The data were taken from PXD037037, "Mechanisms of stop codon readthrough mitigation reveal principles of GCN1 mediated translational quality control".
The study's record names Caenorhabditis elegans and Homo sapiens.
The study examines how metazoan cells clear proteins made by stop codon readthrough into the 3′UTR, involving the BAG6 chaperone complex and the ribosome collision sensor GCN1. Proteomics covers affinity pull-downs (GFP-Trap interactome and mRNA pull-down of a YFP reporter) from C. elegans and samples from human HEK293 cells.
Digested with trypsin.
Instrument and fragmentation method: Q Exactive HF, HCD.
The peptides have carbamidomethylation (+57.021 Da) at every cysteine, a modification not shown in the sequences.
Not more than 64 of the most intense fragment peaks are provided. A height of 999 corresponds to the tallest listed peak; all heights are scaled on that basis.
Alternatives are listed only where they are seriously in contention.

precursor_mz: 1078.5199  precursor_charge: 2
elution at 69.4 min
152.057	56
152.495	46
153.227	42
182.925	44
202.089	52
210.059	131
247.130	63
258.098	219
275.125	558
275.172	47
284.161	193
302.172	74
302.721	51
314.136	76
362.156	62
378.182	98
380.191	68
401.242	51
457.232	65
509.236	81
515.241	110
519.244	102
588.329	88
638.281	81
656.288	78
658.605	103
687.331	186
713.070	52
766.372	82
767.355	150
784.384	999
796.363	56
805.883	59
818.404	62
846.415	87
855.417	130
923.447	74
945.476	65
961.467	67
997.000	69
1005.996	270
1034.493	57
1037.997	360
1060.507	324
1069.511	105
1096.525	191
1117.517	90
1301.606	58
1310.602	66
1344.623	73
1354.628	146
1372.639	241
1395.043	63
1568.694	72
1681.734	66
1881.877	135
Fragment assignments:
519.244,y4+
687.331,y6+ +PA
784.384,y7+ +P
855.417,y8+ +A
1096.525,y11+ +GPS
1310.602,y13+ +VD
1568.694,y15+ +EE
1881.877,y18+ +SLI
275.125,b2+ +HH
362.156,b3+ +S
588.329,b5+ +LI
846.415,b7+ +EE
945.476,b8+ +V
1060.507,b9+ +D
1117.517,b10+ +G
1301.606,b12+ +PS
1372.639,b13+ +A
766.372,y7-H2O+
767.355,y7-NH3+
457.232,b4-H2O+
1354.628,b13-H2O+
247.130,a2+
1069.511,p-H2O++
380.191,int. PPAN
509.236,int. PPANE
Peptide candidates: {"HHSLIEEVDGPSAPPANEEK": "high, 99%"}
Calculated mass: 2155.0182 Da | Precursor mass error: +3.3 ppm | Intensity explained: 59% | Bond coverage: 11 of 19 | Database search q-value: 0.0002 | Order not shown by the fragments: P11-S12, P15-A16, N17-K20